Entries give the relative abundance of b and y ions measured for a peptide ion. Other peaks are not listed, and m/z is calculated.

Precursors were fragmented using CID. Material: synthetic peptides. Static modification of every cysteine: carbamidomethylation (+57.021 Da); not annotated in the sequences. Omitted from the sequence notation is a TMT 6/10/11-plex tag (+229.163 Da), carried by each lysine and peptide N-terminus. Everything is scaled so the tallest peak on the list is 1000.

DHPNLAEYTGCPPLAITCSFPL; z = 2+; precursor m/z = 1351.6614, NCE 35
- ion at 482.256, 105 (b2)
- ion at 623.286, 21 (y5)
- ion at 693.352, 42 (b4)
- ion at 724.333, 11 (y6)
- ion at 744.343, 42 (b11^2+)
- ion at 792.869, 32 (b12^2+)
- ion at 806.436, 105 (b5)
- ion at 837.417, 21 (y7)
- ion at 841.396, 53 (b13^2+)
- ion at 877.473, 116 (b6)
- ion at 897.938, 189 (b14^2+)
- ion at 933.456, 379 (b15^2+)
- ion at 989.998, 337 (b16^2+)
- ion at 1006.516, 326 (b7)
- ion at 1021.539, 21 (y9)
- ion at 1040.522, 84 (b17^2+)
- ion at 1118.591, 63 (y10)
- ion at 1120.537, 137 (b18^2+)
- ion at 1164.053, 126 (b19^2+)
- ion at 1169.579, 211 (b8)
- ion at 1179.567, 74 (y21^2+)
- ion at 1215.644, 863 (y11)
- ion at 1237.588, 200 (b20^2+)
- ion at 1270.627, 168 (b9)
- ion at 1286.114, 242 (b21^2+)
- ion at 1327.648, 137 (b10)
- ion at 1375.675, 42 (y12)
- ion at 1432.696, 84 (y13)
- ion at 1487.679, 1000 (b11)
- ion at 1533.744, 32 (y14)
- ion at 1584.731, 42 (b12)
- ion at 1696.807, 74 (y15)
- ion at 1794.868, 274 (b14)
- ion at 1865.905, 168 (b15)
- ion at 1896.887, 21 (y17)
- ion at 1978.989, 200 (b16)

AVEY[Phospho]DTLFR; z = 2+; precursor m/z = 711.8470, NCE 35
- ion at 301.207, 170 (b1)
- ion at 322.187, 130 (y2)
- ion at 400.276, 150 (b2)
- ion at 435.271, 50 (y3)
- ion at 529.318, 170 (b3)
- ion at 536.319, 1000 (y4)
- ion at 561.747, 20 (y8^2+)
- ion at 651.346, 40 (y5)
- ion at 772.348, 40 (b4)
- ion at 887.375, 950 (b5)
- ion at 894.376, 140 (y6)
- ion at 988.423, 120 (b6)
- ion at 1023.418, 110 (y7)
- ion at 1101.507, 170 (b7)
- ion at 1122.487, 200 (y8)
- ion at 1248.575, 210 (b8)

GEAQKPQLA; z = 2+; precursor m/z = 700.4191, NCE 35
- ion at 287.192, 40 (b1)
- ion at 331.198, 20 (y3)
- ion at 416.234, 180 (b2)
- ion at 428.250, 110 (y4)
- ion at 487.271, 670 (b3)
- ion at 492.806, 10 (y7^2+)
- ion at 535.324, 80 (b6^2+)
- ion at 557.327, 30 (y8^2+)
- ion at 599.353, 1000 (b7^2+)
- ion at 615.330, 150 (b4)
- ion at 655.895, 630 (b8^2+)
- ion at 785.508, 130 (y5)
- ion at 913.567, 70 (y6)
- ion at 972.588, 310 (b5)
- ion at 984.604, 160 (y7)
- ion at 1113.646, 20 (y8)

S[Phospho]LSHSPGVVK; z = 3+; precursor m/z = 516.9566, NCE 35
- ion at 287.710, 40 (y3^2+)
- ion at 364.747, 1000 (y5^2+)
- ion at 367.675, 130 (b4^2+)
- ion at 376.276, 460 (y1)
- ion at 397.169, 100 (b1)
- ion at 408.263, 190 (y6^2+)
- ion at 411.191, 360 (b5^2+)
- ion at 459.718, 70 (b6^2+)
- ion at 475.344, 570 (y2)
- ion at 476.793, 200 (y7^2+)
- ion at 488.229, 260 (b7^2+)
- ion at 537.763, 260 (b8^2+)
- ion at 574.413, 120 (y3)
- ion at 576.851, 50 (y9^2+)
- ion at 587.297, 180 (b9^2+)
- ion at 597.285, 20 (b3)
- ion at 631.434, 200 (y4)
- ion at 728.487, 410 (y5)
- ion at 734.344, 80 (b4)
- ion at 815.519, 50 (y6)
- ion at 821.376, 60 (b5)